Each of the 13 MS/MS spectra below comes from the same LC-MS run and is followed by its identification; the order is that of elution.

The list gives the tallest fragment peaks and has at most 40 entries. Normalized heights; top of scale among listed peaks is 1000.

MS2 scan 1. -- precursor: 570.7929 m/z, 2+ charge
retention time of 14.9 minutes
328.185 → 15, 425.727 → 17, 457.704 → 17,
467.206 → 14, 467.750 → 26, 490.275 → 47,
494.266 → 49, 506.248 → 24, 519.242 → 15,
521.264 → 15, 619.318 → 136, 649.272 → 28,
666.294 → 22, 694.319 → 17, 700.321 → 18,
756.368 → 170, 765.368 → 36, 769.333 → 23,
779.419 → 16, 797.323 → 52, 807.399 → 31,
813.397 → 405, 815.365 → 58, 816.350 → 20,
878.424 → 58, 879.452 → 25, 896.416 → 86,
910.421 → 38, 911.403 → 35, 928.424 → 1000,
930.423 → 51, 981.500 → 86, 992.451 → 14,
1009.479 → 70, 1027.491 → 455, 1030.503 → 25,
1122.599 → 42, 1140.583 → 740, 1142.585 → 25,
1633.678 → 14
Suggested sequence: IVDGHERAML (99%)
Modifications: none
Cleavages seen: 8 of 9
Protein: Histone acetyltransferase KAT5 (KAT5, Q92993)
Measured neutral mass: 1139.571 Da
Order not fixed by the main ion series: A8-M9
Fragment assignments:
328.185 → 15 [b3], 425.727 → 17 [?], 457.704 → 17 [?],
467.206 → 14 [?], 467.750 → 26 [?], 490.275 → 47 [y4],
494.266 → 49 [?], 506.248 → 24 [?], 519.242 → 15 [?],
521.264 → 15 [?], 619.318 → 136 [y5], 649.272 → 28 [?],
666.294 → 22 [?], 694.319 → 17 [?], 700.321 → 18 [?],
756.368 → 170 [y6], 765.368 → 36 [?], 769.333 → 23 [?],
779.419 → 16 [a7], 797.323 → 52 [?], 807.399 → 31 [b7],
813.397 → 405 [y7], 815.365 → 58 [?], 816.350 → 20 [?],
878.424 → 58 [?], 879.452 → 25 [?], 896.416 → 86 [?],
910.421 → 38 [y8-H2O], 911.403 → 35 [y8-NH3], 928.424 → 1000 [y8],
930.423 → 51 [?], 981.500 → 86 [?], 992.451 → 14 [b9-NH3],
1009.479 → 70 [b9], 1027.491 → 455 [y9], 1030.503 → 25 [?],
1122.599 → 42 [?], 1140.583 → 740 [p], 1142.585 → 25 [?],
1633.678 → 14 [?]

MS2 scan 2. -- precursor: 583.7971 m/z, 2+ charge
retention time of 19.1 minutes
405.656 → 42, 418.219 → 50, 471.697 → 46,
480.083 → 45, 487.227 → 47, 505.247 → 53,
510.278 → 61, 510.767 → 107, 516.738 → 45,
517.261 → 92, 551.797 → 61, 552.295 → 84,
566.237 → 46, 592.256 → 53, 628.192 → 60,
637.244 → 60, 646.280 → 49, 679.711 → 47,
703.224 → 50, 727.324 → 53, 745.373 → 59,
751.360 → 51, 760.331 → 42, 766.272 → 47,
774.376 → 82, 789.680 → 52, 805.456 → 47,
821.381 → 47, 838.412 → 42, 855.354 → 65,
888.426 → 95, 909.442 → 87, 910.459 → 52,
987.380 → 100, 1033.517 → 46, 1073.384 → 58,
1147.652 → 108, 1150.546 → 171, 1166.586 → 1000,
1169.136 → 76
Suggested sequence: KEAGMEKINF (90%)
Modifications: none
Cleavages seen: 4 of 9
Protein: S-adenosylmethionine-dependent nucleotide dehydratase RSAD2 (RSAD2, Q8WXG1)
Measured neutral mass: 1165.580 Da
Order not fixed by the main ion series: K1-E2, G4-E6, I8-F10
Fragment assignments:
405.656 → 42 [?], 418.219 → 50 [?], 471.697 → 46 [?],
480.083 → 45 [?], 487.227 → 47 [?], 505.247 → 53 [?],
510.278 → 61 [?], 510.767 → 107 [?], 516.738 → 45 [?],
517.261 → 92 [?], 551.797 → 61 [?], 552.295 → 84 [?],
566.237 → 46 [?], 592.256 → 53 [?], 628.192 → 60 [?],
637.244 → 60 [?], 646.280 → 49 [b6], 679.711 → 47 [?],
703.224 → 50 [?], 727.324 → 53 [?], 745.373 → 59 [?],
751.360 → 51 [?], 760.331 → 42 [?], 766.272 → 47 [?],
774.376 → 82 [b7], 789.680 → 52 [?], 805.456 → 47 [?],
821.381 → 47 [y7-NH3], 838.412 → 42 [y7], 855.354 → 65 [?],
888.426 → 95 [?], 909.442 → 87 [y8], 910.459 → 52 [y8 13C],
987.380 → 100 [?], 1033.517 → 46 [?], 1073.384 → 58 [?],
1147.652 → 108 [?], 1150.546 → 171 [?], 1166.586 → 1000 [p],
1169.136 → 76 [?]

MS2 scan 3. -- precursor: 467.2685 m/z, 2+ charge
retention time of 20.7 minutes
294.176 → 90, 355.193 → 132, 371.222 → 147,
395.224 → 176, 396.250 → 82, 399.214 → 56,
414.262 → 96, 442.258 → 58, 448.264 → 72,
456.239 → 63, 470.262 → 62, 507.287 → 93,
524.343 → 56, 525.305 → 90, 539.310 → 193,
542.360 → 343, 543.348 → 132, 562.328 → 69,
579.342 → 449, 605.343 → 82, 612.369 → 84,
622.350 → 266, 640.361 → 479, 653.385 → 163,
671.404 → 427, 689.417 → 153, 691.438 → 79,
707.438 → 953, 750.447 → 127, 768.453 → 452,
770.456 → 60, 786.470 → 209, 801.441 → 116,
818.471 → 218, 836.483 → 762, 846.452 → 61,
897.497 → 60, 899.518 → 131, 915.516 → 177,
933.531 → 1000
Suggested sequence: PEKLATKF (99%)
Modifications: none
Cleavages seen: 6 of 7
Protein: Proteasome adapter and scaffold protein ECM29 (ECPAS, Q5VYK3)
Measured neutral mass: 932.522 Da
Order not fixed by the main ion series: L4-A5
Fragment assignments:
294.176 → 90 [y2], 355.193 → 132 [b3], 371.222 → 147 [internal EKL],
395.224 → 176 [y3], 396.250 → 82 [?], 399.214 → 56 [?],
414.262 → 96 [internal KLAT], 442.258 → 58 [internal EKLA], 448.264 → 72 [?],
456.239 → 63 [?], 470.262 → 62 [?], 507.287 → 93 [?],
524.343 → 56 [?], 525.305 → 90 [?], 539.310 → 193 [b5],
542.360 → 343 [?], 543.348 → 132 [?], 562.328 → 69 [?],
579.342 → 449 [y5], 605.343 → 82 [?], 612.369 → 84 [a6],
622.350 → 266 [b6-H2O], 640.361 → 479 [b6], 653.385 → 163 [?],
671.404 → 427 [?], 689.417 → 153 [y6-H2O], 691.438 → 79 [?],
707.438 → 953 [y6], 750.447 → 127 [b7-H2O], 768.453 → 452 [b7],
770.456 → 60 [?], 786.470 → 209 [?], 801.441 → 116 [?],
818.471 → 218 [y7-H2O], 836.483 → 762 [y7], 846.452 → 61 [?],
897.497 → 60 [?], 899.518 → 131 [?], 915.516 → 177 [?],
933.531 → 1000 [p]

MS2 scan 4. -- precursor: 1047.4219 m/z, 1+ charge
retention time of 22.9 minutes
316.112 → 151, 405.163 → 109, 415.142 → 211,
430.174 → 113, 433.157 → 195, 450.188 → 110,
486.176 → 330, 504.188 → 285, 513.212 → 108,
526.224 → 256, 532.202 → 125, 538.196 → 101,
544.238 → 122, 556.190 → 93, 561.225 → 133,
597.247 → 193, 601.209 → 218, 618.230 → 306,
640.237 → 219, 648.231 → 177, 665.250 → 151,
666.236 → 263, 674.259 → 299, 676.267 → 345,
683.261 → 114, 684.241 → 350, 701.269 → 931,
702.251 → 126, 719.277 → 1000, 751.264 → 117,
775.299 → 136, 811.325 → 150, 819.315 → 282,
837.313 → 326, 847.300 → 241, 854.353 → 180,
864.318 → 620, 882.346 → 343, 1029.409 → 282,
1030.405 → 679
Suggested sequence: STDEANTYF (99%)
Modifications: none
Cleavages seen: 5 of 8
Protein: Intelectin-1 (ITLN1, Q8WWA0)
Measured neutral mass: 1046.415 Da
Order not fixed by the main ion series: S1-E4
Fragment assignments:
316.112 → 151 [internal DEA], 405.163 → 109 [a4], 415.142 → 211 [b4-H2O],
430.174 → 113 [?], 433.157 → 195 [b4], 450.188 → 110 [internal ANTY],
486.176 → 330 [b5-H2O], 504.188 → 285 [b5], 513.212 → 108 [?],
526.224 → 256 [y4-H2O], 532.202 → 125 [?], 538.196 → 101 [?],
544.238 → 122 [y4], 556.190 → 93 [?], 561.225 → 133 [?],
597.247 → 193 [?], 601.209 → 218 [b6-NH3], 618.230 → 306 [b6],
640.237 → 219 [?], 648.231 → 177 [?], 665.250 → 151 [?],
666.236 → 263 [?], 674.259 → 299 [?], 676.267 → 345 [?],
683.261 → 114 [?], 684.241 → 350 [?], 701.269 → 931 [b7-H2O],
702.251 → 126 [b7-NH3], 719.277 → 1000 [b7], 751.264 → 117 [?],
775.299 → 136 [?], 811.325 → 150 [?], 819.315 → 282 [?],
837.313 → 326 [?], 847.300 → 241 [?], 854.353 → 180 [a8],
864.318 → 620 [b8-H2O], 882.346 → 343 [b8], 1029.409 → 282 [p-H2O],
1030.405 → 679 [p-NH3]

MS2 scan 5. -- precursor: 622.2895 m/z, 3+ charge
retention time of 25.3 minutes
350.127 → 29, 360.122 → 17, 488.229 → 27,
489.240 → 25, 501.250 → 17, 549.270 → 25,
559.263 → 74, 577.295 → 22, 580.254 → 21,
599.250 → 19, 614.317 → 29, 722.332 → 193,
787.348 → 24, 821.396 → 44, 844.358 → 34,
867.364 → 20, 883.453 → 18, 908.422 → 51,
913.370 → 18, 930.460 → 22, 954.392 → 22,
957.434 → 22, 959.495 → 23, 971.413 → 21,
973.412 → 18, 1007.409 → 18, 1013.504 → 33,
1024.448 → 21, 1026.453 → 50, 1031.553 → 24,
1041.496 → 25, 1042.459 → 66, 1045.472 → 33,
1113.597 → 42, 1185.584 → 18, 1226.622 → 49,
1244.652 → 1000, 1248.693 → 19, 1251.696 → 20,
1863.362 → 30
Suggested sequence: NDEKNWGLSVYADKPE (90%)
Modifications: none
Cleavages seen: 7 of 15
Protein: Alpha-1-acid glycoprotein 1 (ORM1, P02763)
Measured neutral mass: 1863.847 Da
Order not fixed by the main ion series: N1-W6, D13-E16
Fragment assignments:
350.127 → 29 [internal YAD], 360.122 → 17 [?], 488.229 → 27 [y4],
489.240 → 25 [?], 501.250 → 17 [?], 549.270 → 25 [?],
559.263 → 74 [y5], 577.295 → 22 [?], 580.254 → 21 [?],
599.250 → 19 [?], 614.317 → 29 [?], 722.332 → 193 [y6],
787.348 → 24 [b6], 821.396 → 44 [y7], 844.358 → 34 [b7],
867.364 → 20 [?], 883.453 → 18 [?], 908.422 → 51 [y8],
913.370 → 18 [?], 930.460 → 22 [?], 954.392 → 22 [?],
957.434 → 22 [b8], 959.495 → 23 [?], 971.413 → 21 [?],
973.412 → 18 [?], 1007.409 → 18 [?], 1013.504 → 33 [?],
1024.448 → 21 [?], 1026.453 → 50 [b9-H2O], 1031.553 → 24 [?],
1041.496 → 25 [?], 1042.459 → 66 [?], 1045.472 → 33 [?],
1113.597 → 42 [?], 1185.584 → 18 [?], 1226.622 → 49 [?],
1244.652 → 1000 [?], 1248.693 → 19 [?], 1251.696 → 20 [?],
1863.362 → 30 [?]

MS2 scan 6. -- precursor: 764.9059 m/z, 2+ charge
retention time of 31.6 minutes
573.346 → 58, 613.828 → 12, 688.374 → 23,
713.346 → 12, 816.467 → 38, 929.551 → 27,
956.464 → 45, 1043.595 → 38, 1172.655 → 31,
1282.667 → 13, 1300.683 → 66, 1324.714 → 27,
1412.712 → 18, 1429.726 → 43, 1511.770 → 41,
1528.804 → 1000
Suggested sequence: VEEQNLKDLRVW (99%)
Modifications: none
Cleavages seen: 8 of 11
Protein: 6-phosphofructo-2-kinase/fructose-2,6-bisphosphatase 3 (PFKFB3, Q16875)
Measured neutral mass: 1527.797 Da
Order not fixed by the main ion series: E3-Q4, L9-V11
Fragment assignments:
573.346 → 58 [y4], 613.828 → 12 [?], 688.374 → 23 [y5],
713.346 → 12 [b6], 816.467 → 38 [y6], 929.551 → 27 [y7],
956.464 → 45 [b8], 1043.595 → 38 [y8], 1172.655 → 31 [?],
1282.667 → 13 [?], 1300.683 → 66 [y10], 1324.714 → 27 [b11],
1412.712 → 18 [y11-NH3], 1429.726 → 43 [y11], 1511.770 → 41 [?],
1528.804 → 1000 [p]

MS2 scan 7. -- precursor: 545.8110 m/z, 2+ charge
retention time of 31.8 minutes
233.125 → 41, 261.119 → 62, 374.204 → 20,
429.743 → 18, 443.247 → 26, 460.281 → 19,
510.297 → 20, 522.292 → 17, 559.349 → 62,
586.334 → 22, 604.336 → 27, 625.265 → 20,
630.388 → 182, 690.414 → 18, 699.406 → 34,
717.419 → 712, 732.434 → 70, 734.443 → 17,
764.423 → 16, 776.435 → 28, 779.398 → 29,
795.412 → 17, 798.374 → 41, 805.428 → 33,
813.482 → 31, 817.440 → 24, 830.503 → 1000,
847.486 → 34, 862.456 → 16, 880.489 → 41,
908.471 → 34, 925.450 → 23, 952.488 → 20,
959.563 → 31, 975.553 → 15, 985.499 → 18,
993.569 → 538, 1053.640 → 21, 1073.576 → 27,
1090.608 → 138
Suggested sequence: PYLSAVRATL (99%)
Modifications: none
Cleavages seen: 7 of 9
Protein: Actin-related protein 2/3 complex subunit 4 (ARPC4, P59998)
Measured neutral mass: 1089.607 Da
Order not fixed by the main ion series: R7-A8, T9-L10
Fragment assignments:
233.125 → 41 [a2], 261.119 → 62 [b2], 374.204 → 20 [b3],
429.743 → 18 [b8 2+], 443.247 → 26 [y4-NH3], 460.281 → 19 [y4],
510.297 → 20 [?], 522.292 → 17 [?], 559.349 → 62 [y5],
586.334 → 22 [?], 604.336 → 27 [?], 625.265 → 20 [?],
630.388 → 182 [y6], 690.414 → 18 [?], 699.406 → 34 [y7-H2O],
717.419 → 712 [y7], 732.434 → 70 [?], 734.443 → 17 [?],
764.423 → 16 [?], 776.435 → 28 [?], 779.398 → 29 [?],
795.412 → 17 [?], 798.374 → 41 [?], 805.428 → 33 [?],
813.482 → 31 [y8-NH3], 817.440 → 24 [?], 830.503 → 1000 [y8],
847.486 → 34 [?], 862.456 → 16 [?], 880.489 → 41 [?],
908.471 → 34 [?], 925.450 → 23 [?], 952.488 → 20 [?],
959.563 → 31 [?], 975.553 → 15 [y9-H2O], 985.499 → 18 [?],
993.569 → 538 [y9], 1053.640 → 21 [?], 1073.576 → 27 [?],
1090.608 → 138 [p]

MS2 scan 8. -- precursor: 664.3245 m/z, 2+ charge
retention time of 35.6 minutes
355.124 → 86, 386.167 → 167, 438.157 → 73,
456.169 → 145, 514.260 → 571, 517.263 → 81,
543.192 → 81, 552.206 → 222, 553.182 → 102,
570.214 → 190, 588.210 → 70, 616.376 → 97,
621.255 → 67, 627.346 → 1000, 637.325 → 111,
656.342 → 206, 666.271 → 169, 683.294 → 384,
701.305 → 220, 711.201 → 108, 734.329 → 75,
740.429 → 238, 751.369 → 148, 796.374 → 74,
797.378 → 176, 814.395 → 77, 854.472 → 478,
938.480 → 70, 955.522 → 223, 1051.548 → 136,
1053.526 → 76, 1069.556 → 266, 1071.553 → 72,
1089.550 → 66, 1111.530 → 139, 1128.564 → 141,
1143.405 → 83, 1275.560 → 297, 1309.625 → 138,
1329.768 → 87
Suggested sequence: EENTNILKFGY (99%)
Modifications: none
Cleavages seen: 8 of 10
Protein: Tropomodulin-3 (TMOD3, Q9NYL9)
Measured neutral mass: 1326.634 Da
Order not fixed by the main ion series: G10-Y11
Fragment assignments:
355.124 → 86 [b3-H2O], 386.167 → 167 [y3], 438.157 → 73 [?],
456.169 → 145 [b4-H2O], 514.260 → 571 [y4], 517.263 → 81 [?],
543.192 → 81 [?], 552.206 → 222 [?], 553.182 → 102 [?],
570.214 → 190 [b5-H2O], 588.210 → 70 [b5], 616.376 → 97 [?],
621.255 → 67 [?], 627.346 → 1000 [y5], 637.325 → 111 [?],
656.342 → 206 [?], 666.271 → 169 [?], 683.294 → 384 [b6-H2O],
701.305 → 220 [b6], 711.201 → 108 [?], 734.329 → 75 [?],
740.429 → 238 [y6], 751.369 → 148 [?], 796.374 → 74 [b7-H2O],
797.378 → 176 [b7-NH3], 814.395 → 77 [b7], 854.472 → 478 [y7],
938.480 → 70 [y8-NH3], 955.522 → 223 [y8], 1051.548 → 136 [y9-H2O],
1053.526 → 76 [?], 1069.556 → 266 [y9], 1071.553 → 72 [b9-H2O],
1089.550 → 66 [b9], 1111.530 → 139 [?], 1128.564 → 141 [b10-H2O],
1143.405 → 83 [?], 1275.560 → 297 [?], 1309.625 → 138 [?],
1329.768 → 87 [?]

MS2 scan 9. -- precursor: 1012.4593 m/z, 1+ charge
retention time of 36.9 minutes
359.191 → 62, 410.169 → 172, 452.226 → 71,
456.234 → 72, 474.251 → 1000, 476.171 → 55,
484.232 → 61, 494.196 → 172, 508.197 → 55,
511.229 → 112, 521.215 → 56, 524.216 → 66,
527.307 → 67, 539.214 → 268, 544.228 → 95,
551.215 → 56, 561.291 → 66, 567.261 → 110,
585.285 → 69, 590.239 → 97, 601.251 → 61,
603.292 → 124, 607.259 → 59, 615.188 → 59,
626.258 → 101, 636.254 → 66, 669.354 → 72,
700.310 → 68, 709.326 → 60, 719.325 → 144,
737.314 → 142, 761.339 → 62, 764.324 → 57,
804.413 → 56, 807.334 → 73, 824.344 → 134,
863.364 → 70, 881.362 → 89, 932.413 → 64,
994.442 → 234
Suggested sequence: FFDEPTSGL (99%)
Modifications: none
Cleavages seen: 6 of 8
Measured neutral mass: 1011.452 Da
Order not fixed by the main ion series: F1-D3
Fragment assignments:
359.191 → 62 [y4-H2O], 410.169 → 172 [b3], 452.226 → 71 [?],
456.234 → 72 [y5-H2O], 474.251 → 1000 [y5], 476.171 → 55 [?],
484.232 → 61 [?], 494.196 → 172 [?], 508.197 → 55 [?],
511.229 → 112 [?], 521.215 → 56 [b4-H2O], 524.216 → 66 [?],
527.307 → 67 [?], 539.214 → 268 [b4], 544.228 → 95 [?],
551.215 → 56 [?], 561.291 → 66 [?], 567.261 → 110 [?],
585.285 → 69 [y6-H2O], 590.239 → 97 [?], 601.251 → 61 [?],
603.292 → 124 [y6], 607.259 → 59 [?], 615.188 → 59 [?],
626.258 → 101 [?], 636.254 → 66 [b5], 669.354 → 72 [?],
700.310 → 68 [y7-H2O], 709.326 → 60 [?], 719.325 → 144 [?],
737.314 → 142 [b6], 761.339 → 62 [?], 764.324 → 57 [?],
804.413 → 56 [?], 807.334 → 73 [?], 824.344 → 134 [b7],
863.364 → 70 [b8-H2O], 881.362 → 89 [b8], 932.413 → 64 [?],
994.442 → 234 [p-H2O]

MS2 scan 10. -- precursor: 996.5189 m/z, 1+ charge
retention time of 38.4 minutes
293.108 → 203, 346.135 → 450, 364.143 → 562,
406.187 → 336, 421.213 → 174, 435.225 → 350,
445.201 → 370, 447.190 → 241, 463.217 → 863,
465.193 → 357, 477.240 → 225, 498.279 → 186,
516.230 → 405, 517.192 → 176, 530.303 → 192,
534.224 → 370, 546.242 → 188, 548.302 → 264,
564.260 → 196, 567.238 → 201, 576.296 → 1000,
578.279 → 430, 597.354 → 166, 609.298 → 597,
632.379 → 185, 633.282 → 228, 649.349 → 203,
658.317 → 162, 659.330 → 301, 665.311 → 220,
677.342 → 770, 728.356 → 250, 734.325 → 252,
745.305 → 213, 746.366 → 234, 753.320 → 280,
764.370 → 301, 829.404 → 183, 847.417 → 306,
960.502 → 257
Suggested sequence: EYAVLTSTI (99%)
Modifications: none
Cleavages seen: 6 of 8
Protein: Interferon regulatory factor 2 (IRF2, P14316)
Measured neutral mass: 995.512 Da
Order not fixed by the main ion series: E1-Y2, T8-I9
Fragment assignments:
293.108 → 203 [b2], 346.135 → 450 [?], 364.143 → 562 [b3],
406.187 → 336 [?], 421.213 → 174 [y4], 435.225 → 350 [?],
445.201 → 370 [b4-H2O], 447.190 → 241 [?], 463.217 → 863 [b4],
465.193 → 357 [?], 477.240 → 225 [?], 498.279 → 186 [?],
516.230 → 405 [?], 517.192 → 176 [?], 530.303 → 192 [?],
534.224 → 370 [?], 546.242 → 188 [?], 548.302 → 264 [a5],
564.260 → 196 [?], 567.238 → 201 [?], 576.296 → 1000 [b5],
578.279 → 430 [?], 597.354 → 166 [?], 609.298 → 597 [?],
632.379 → 185 [?], 633.282 → 228 [?], 649.349 → 203 [a6],
658.317 → 162 [?], 659.330 → 301 [b6-H2O], 665.311 → 220 [?],
677.342 → 770 [b6], 728.356 → 250 [?], 734.325 → 252 [?],
745.305 → 213 [?], 746.366 → 234 [b7-H2O], 753.320 → 280 [?],
764.370 → 301 [b7], 829.404 → 183 [?], 847.417 → 306 [b8-H2O],
960.502 → 257 [?]

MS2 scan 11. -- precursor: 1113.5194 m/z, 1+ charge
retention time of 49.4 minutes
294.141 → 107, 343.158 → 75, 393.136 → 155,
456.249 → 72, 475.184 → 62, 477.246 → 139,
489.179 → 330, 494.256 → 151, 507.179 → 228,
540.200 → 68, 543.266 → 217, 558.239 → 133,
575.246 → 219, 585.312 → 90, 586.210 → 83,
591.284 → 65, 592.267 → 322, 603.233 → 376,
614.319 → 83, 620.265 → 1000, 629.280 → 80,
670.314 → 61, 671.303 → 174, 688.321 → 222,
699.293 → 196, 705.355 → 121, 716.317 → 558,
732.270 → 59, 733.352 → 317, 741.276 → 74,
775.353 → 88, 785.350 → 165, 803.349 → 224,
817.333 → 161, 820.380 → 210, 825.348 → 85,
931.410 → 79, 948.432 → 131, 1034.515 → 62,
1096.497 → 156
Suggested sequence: NYDNLLSQF (99%)
Modifications: none
Cleavages seen: 6 of 8
Protein: 3-phosphoinositide-dependent protein kinase 1 (PDPK1, O15530)
Measured neutral mass: 1112.512 Da
Order not fixed by the main ion series: N1-D3
Fragment assignments:
294.141 → 107 [y2], 343.158 → 75 [internal DNL], 393.136 → 155 [b3],
456.249 → 72 [?], 475.184 → 62 [?], 477.246 → 139 [?],
489.179 → 330 [?], 494.256 → 151 [y4], 507.179 → 228 [b4],
540.200 → 68 [?], 543.266 → 217 [?], 558.239 → 133 [?],
575.246 → 219 [?], 585.312 → 90 [?], 586.210 → 83 [?],
591.284 → 65 [?], 592.267 → 322 [a5], 603.233 → 376 [b5-NH3],
614.319 → 83 [?], 620.265 → 1000 [b5], 629.280 → 80 [?],
670.314 → 61 [?], 671.303 → 174 [?], 688.321 → 222 [?],
699.293 → 196 [?], 705.355 → 121 [a6], 716.317 → 558 [b6-NH3],
732.270 → 59 [?], 733.352 → 317 [b6], 741.276 → 74 [?],
775.353 → 88 [?], 785.350 → 165 [?], 803.349 → 224 [b7-NH3],
817.333 → 161 [?], 820.380 → 210 [b7], 825.348 → 85 [?],
931.410 → 79 [b8-NH3], 948.432 → 131 [b8], 1034.515 → 62 [?],
1096.497 → 156 [p-NH3]

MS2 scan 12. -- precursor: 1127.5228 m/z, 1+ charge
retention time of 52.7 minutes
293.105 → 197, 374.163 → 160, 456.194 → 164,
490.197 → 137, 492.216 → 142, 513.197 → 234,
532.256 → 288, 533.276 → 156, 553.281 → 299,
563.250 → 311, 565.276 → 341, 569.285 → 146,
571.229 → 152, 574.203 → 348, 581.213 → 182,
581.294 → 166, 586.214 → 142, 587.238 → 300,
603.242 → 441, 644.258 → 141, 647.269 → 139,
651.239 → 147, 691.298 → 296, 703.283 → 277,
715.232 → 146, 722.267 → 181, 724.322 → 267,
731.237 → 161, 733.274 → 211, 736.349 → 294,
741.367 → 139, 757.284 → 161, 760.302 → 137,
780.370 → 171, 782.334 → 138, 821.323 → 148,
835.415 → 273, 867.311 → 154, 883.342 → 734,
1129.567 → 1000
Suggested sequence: EYVNDFDLL (90%)
Modifications: none
Cleavages seen: 3 of 8
Protein: Transcription factor MafB (MAFB, Q9Y5Q3)
Measured neutral mass: 1126.516 Da
Order not fixed by the main ion series: E1-Y2, N4-D7
Fragment assignments:
293.105 → 197 [b2], 374.163 → 160 [?], 456.194 → 164 [?],
490.197 → 137 [?], 492.216 → 142 [internal YVND], 513.197 → 234 [?],
532.256 → 288 [?], 533.276 → 156 [?], 553.281 → 299 [?],
563.250 → 311 [?], 565.276 → 341 [?], 569.285 → 146 [?],
571.229 → 152 [?], 574.203 → 348 [?], 581.213 → 182 [?],
581.294 → 166 [?], 586.214 → 142 [?], 587.238 → 300 [?],
603.242 → 441 [b5-H2O], 644.258 → 141 [?], 647.269 → 139 [?],
651.239 → 147 [?], 691.298 → 296 [?], 703.283 → 277 [?],
715.232 → 146 [?], 722.267 → 181 [?], 724.322 → 267 [?],
731.237 → 161 [?], 733.274 → 211 [?], 736.349 → 294 [y6],
741.367 → 139 [?], 757.284 → 161 [?], 760.302 → 137 [?],
780.370 → 171 [?], 782.334 → 138 [?], 821.323 → 148 [?],
835.415 → 273 [y7], 867.311 → 154 [?], 883.342 → 734 [b7],
1129.567 → 1000 [?]

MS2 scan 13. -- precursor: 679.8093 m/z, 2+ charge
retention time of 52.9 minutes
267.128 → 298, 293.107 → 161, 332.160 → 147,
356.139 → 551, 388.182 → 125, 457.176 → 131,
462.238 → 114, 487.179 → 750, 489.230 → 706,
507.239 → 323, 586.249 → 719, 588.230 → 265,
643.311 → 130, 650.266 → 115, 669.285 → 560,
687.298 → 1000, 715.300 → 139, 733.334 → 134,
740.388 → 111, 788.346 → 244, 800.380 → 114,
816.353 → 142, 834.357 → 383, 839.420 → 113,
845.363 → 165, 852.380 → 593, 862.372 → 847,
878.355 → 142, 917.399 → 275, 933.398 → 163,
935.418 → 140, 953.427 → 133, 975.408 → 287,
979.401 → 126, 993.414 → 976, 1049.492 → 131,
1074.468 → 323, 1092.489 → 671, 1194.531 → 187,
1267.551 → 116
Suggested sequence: EYLTPEEMVTF (99%)
Modifications: none
Cleavages seen: 7 of 10
Protein: U4/U6.U5 tri-snRNP-associated protein 1 (SART1, O43290)
Measured neutral mass: 1357.604 Da
Order not fixed by the main ion series: E1-Y2, P5-E6, T10-F11
Fragment assignments:
267.128 → 298 [y2], 293.107 → 161 [b2], 332.160 → 147 [internal MVT],
356.139 → 551 [internal PEE], 388.182 → 125 [b3-H2O], 457.176 → 131 [?],
462.238 → 114 [?], 487.179 → 750 [internal PEEM], 489.230 → 706 [b4-H2O],
507.239 → 323 [b4], 586.249 → 719 [internal PEEMV], 588.230 → 265 [?],
643.311 → 130 [?], 650.266 → 115 [?], 669.285 → 560 [?],
687.298 → 1000 [internal PEEMVT], 715.300 → 139 [b6-H2O], 733.334 → 134 [b6],
740.388 → 111 [?], 788.346 → 244 [?], 800.380 → 114 [?],
816.353 → 142 [?], 834.357 → 383 [y7-H2O], 839.420 → 113 [?],
845.363 → 165 [?], 852.380 → 593 [y7], 862.372 → 847 [b7],
878.355 → 142 [?], 917.399 → 275 [?], 933.398 → 163 [?],
935.418 → 140 [y8-H2O], 953.427 → 133 [y8], 975.408 → 287 [b8-H2O],
979.401 → 126 [?], 993.414 → 976 [b8], 1049.492 → 131 [?],
1074.468 → 323 [b9-H2O], 1092.489 → 671 [b9], 1194.531 → 187 [?],
1267.551 → 116 [?]

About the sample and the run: The biological source of the sample is Homo sapiens. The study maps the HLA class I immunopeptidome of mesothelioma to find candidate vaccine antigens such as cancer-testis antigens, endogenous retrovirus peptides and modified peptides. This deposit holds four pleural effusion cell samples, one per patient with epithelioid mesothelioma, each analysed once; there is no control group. Sample details: material: pleural effusion cells; clinical group: epithelioid malignant pleural mesothelioma; extract: HLA class I peptides (W6/32 immunoprecipitation). Protease treatment was omitted before the peptides were measured. The spectra were recorded on Bruker Daltonics timsTOF series.